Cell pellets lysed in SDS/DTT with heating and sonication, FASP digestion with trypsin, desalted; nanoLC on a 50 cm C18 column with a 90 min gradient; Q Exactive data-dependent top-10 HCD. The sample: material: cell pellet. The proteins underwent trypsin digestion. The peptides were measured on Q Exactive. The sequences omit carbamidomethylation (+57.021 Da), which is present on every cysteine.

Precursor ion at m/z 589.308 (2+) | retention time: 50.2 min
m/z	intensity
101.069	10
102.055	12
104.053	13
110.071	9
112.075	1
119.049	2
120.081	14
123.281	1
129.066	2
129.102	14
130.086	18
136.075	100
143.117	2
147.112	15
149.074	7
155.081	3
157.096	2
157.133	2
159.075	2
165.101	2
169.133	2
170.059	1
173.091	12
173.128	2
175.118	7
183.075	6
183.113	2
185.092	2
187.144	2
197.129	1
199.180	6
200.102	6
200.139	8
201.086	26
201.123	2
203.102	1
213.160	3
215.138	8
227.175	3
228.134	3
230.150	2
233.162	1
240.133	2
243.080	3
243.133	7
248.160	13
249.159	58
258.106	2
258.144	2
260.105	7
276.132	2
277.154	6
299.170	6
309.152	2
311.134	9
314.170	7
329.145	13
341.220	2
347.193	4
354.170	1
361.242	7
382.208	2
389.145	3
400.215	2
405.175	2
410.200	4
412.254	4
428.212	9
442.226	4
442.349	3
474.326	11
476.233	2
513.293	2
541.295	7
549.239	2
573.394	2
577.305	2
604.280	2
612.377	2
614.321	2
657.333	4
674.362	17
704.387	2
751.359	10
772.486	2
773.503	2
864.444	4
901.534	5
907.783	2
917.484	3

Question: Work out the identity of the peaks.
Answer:
101.07,immonium Q
102.06,immonium E
120.08,immonium F
129.10,y_1-H2O
130.09,y_1-NH3
147.11,y_1
173.09,a_2
183.08,b_2-H2O
201.09,b_2
258.14,y_2-H2O
314.17,b_3
347.19,y_3
476.23,y_4
751.36,y_6
864.44,y_7

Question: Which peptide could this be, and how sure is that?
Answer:
#1 AELLFQEAEK - confident, 99%
Likely also present: YIEAQVLITK/2 at m/z 589.34, with y_2 248.16, b_2 277.15, y_3 361.24, y_4 474.33, y_5 573.39, y_7 772.49, y_8 901.53